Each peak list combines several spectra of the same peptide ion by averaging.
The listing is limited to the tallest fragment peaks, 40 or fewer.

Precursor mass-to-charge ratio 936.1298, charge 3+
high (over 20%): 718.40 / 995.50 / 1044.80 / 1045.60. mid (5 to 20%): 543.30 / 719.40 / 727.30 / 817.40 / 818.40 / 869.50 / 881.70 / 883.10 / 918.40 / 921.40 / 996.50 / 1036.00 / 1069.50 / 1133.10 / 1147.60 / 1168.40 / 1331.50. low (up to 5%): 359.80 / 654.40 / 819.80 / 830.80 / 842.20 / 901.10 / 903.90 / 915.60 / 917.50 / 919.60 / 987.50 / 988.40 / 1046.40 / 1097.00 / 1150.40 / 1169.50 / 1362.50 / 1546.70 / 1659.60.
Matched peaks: y6 (718.40) | y6²⁺ (359.80) | y7 +V (817.40) | y9 +GL (987.50) | y10 +C[Carbamidomethyl] (1147.60) | y15²⁺ (819.80) | y16²⁺ +V (869.50) | y21²⁺ (1097.00) | b6 (543.30) | b8 +AL (727.30) | b9 +D (842.20) | b12 +GGL (1069.50) | b13 +V (1168.40) | b14 +Y (1331.50) | b21²⁺ (995.50) | b22²⁺ +V (1044.80) | b22-H2O²⁺ (1036.00) | y6 iso1 (719.40) | y7 iso1 (818.40) | b13 iso1 (1169.50)
Suggested sequence: GEADAVALDGGLVYTAGVC[Carbamidomethyl]GLVPVM[Oxidation]AER (very likely)
Modified residues: carbamidomethylation on C19 and oxidation on M25
Explained intensity: 68%
Cleavages seen: 11 of 27
Protein match: Ovotransferrin (P02789)
Order not shown by the fragments: G1-V6, G10-L12, T15-V18, G20-L21, P23-R28

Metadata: Origin (species): Gallus gallus. MS/MS fragmentation: CID. Fragment tolerance: 0.5 m/z.